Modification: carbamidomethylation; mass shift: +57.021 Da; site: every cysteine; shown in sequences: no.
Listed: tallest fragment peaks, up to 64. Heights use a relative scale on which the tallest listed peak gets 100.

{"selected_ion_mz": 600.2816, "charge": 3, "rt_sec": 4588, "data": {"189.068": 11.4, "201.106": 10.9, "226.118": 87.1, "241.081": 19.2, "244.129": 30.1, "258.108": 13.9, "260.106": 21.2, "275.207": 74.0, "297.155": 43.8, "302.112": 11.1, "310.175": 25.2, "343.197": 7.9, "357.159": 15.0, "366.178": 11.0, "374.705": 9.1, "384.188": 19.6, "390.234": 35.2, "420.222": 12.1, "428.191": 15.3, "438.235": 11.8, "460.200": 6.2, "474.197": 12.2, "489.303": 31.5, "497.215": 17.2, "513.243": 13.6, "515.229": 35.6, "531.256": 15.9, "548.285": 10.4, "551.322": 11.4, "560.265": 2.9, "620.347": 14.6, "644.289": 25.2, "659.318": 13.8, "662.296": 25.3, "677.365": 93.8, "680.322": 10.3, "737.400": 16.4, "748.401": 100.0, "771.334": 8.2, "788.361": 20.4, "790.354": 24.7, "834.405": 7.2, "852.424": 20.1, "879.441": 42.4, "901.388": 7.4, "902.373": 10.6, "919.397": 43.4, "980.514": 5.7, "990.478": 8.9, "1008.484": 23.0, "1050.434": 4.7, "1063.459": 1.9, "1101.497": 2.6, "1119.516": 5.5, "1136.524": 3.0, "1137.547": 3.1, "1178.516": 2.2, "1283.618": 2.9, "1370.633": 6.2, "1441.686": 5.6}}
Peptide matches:
  MPQASFQEMAGM(ox)VDKI	80%
  MPQASFQEM(ox)AGMVDKI	10%
Localization is not certain.
Peaks accounted for, assuming the first:
| m/z | ion |
|---|---|
| 201.106 | a2 |
| 260.106 | internal MAG |
| 297.155 | internal PQA |
| 343.197 | internal VDK |
| 357.159 | b3 |
| 384.188 | internal PQAS |
| 428.191 | b4 |
| 497.215 | b5-H2O |
| 515.229 | b5 |
| 531.256 | internal PQASF |
| 560.265 | y10-H2O(2+) |
| 644.289 | b6-H2O |
| 659.318 | internal PQASFQ |
| 662.296 | b6 |
| 790.354 | b7 |
| 834.405 | y15(2+) |
| 901.388 | b8-H2O |
| 902.373 | b8-NH3 |
| 919.397 | b8 |
| 1050.434 | b9 |
| 1119.516 | y10-H2O |
| 1178.516 | b11 |

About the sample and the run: organism=Salmo salar. Experimental condition: material: blood plasma. The sample was digested using trypsin. Acquisition was done on Q Exactive.